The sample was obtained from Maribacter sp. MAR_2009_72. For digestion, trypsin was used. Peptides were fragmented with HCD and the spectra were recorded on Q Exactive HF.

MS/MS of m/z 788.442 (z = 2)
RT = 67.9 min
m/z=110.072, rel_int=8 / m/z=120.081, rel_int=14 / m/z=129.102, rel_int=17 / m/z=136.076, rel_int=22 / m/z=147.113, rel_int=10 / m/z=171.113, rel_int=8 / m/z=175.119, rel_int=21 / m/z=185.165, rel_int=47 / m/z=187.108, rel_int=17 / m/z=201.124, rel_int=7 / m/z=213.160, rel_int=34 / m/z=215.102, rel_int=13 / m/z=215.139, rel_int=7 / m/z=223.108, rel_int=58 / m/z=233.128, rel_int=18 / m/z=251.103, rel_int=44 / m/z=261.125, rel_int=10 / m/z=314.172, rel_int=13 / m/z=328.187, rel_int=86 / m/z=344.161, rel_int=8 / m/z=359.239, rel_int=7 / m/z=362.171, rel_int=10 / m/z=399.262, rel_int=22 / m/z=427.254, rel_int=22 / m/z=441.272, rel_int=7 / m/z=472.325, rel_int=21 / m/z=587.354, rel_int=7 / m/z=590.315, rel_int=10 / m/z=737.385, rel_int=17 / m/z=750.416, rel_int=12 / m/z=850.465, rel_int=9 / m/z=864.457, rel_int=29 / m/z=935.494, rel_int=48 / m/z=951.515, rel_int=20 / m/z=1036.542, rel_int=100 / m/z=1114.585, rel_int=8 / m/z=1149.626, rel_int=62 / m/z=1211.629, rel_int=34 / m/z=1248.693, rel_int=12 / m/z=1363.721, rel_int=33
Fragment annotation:
  175.119 y1
  359.239 y3
  472.325 y4
  587.354 y5
  750.416 y6
  864.457 y7
  935.494 y8
  1036.542 y9
  1149.626 y10
  1248.693 y11
  1363.721 y12
  213.160 b2
  328.187 b3
  427.254 b4
  185.165 a2
  399.262 a4
  187.108 internal-VD-CO
  215.102 internal-VD
  215.139 internal-LT
  314.172 internal-VDV
  136.076 imm Y
Interpretation: IVDVLTANYDIIAR (0.99)
PTMs: none | Formula: C71H118N18O22 | Explained intensity: 67% | Bonds covered: 11 of 13 | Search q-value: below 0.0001 | Order taken from the database: I1-V2, I12-A13